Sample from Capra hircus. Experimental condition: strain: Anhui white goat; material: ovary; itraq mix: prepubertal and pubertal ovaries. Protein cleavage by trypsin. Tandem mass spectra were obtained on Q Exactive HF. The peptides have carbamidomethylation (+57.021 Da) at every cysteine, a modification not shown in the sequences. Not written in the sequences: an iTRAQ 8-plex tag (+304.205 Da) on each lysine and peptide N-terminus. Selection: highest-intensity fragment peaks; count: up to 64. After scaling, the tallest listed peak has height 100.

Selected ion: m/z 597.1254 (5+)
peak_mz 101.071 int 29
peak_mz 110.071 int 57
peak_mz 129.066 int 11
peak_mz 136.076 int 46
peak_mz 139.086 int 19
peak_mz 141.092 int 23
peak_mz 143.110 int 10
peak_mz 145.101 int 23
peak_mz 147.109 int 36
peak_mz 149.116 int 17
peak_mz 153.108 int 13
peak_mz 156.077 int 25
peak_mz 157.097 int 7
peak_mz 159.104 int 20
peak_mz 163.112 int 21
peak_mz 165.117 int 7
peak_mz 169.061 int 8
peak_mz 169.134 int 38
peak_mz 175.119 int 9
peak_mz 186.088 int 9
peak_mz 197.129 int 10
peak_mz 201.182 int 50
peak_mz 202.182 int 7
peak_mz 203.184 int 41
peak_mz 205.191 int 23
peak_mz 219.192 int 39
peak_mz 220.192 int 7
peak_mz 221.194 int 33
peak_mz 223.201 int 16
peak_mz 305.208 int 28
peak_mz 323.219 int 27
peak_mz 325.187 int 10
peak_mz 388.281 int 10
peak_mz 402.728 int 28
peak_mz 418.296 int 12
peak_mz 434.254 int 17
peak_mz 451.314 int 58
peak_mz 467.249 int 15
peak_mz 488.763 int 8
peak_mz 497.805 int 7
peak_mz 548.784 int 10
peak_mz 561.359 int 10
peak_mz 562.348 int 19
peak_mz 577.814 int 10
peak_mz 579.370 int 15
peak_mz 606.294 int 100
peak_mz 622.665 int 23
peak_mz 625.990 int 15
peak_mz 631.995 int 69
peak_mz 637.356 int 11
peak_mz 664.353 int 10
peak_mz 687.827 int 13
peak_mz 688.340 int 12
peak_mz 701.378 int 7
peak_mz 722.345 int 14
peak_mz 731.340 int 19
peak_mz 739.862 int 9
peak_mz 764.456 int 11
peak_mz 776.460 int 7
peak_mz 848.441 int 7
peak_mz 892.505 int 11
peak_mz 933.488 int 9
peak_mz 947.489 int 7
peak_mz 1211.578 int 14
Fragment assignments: 451.314 y1; 579.370 y2; 764.456 y4; 892.505 y5; 434.254 b1; 402.728 b4^2; 933.488 b5; 467.249 b5^2; 548.784 b6^2; 1211.578 b7; 606.294 b7^2; 687.827 b8^2; 731.340 b9^2; 947.489 b10^2; 631.995 b10^3; 664.353 b11^3; 562.348 y2-NH3; 722.345 b9-H2O^2; 325.187 internal PVQ; 101.071 imm. Q; 136.076 imm. Y
Candidates:
#1 ERVDEYDYSKPVQGQQK: 99%
Modified residues: only the fixed ones | Chemical formula: C110[13C]21H209N34[15N]3O41 | Precursor error: -3.9 ppm | Intensity explained: 40% | Cleavages seen: 13 of 16 | Measured neutral mass: 2980.591 Da | Residues whose order the peaks leave open: R2-D4, G14-Q15